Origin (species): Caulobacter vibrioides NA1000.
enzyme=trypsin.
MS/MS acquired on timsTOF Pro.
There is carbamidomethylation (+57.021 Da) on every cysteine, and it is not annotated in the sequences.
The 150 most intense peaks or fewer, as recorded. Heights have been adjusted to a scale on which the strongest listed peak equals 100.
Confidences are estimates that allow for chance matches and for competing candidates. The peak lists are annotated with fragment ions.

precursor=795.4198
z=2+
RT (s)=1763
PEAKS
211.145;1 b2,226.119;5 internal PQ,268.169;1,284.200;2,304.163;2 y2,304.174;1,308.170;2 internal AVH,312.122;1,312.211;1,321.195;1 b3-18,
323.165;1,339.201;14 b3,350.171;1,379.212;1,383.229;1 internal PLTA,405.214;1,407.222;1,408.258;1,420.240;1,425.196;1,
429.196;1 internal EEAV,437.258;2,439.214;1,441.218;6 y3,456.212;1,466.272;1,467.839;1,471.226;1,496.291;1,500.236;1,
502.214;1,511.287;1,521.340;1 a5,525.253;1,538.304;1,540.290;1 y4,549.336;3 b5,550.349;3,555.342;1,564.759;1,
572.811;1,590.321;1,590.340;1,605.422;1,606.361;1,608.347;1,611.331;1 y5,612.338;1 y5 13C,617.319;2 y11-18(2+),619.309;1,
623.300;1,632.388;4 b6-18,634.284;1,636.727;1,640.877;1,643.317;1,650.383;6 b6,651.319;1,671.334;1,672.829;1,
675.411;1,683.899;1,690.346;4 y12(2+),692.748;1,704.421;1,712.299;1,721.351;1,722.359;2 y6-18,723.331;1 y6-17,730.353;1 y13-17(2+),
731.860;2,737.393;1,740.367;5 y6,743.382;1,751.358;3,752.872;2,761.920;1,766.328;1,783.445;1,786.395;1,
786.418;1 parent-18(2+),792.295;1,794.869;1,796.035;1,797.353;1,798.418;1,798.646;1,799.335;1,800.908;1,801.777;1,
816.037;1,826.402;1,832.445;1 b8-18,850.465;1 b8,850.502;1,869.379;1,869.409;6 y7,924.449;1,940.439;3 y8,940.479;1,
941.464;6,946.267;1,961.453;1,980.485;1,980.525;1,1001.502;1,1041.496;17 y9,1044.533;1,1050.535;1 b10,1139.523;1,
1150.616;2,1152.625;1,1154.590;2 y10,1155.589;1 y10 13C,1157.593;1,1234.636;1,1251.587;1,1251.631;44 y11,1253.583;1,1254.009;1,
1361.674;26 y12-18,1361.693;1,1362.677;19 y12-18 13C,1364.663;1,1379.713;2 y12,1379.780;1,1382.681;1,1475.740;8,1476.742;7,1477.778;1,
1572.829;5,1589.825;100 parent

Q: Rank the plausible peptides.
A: LPQPLTAEEAVHER
Probability: 0.99

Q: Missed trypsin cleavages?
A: None present.

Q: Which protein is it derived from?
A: Glutamate synthase [NADPH] large chain (gltB, A0A0H3CDU5), residues 1494 to 1507.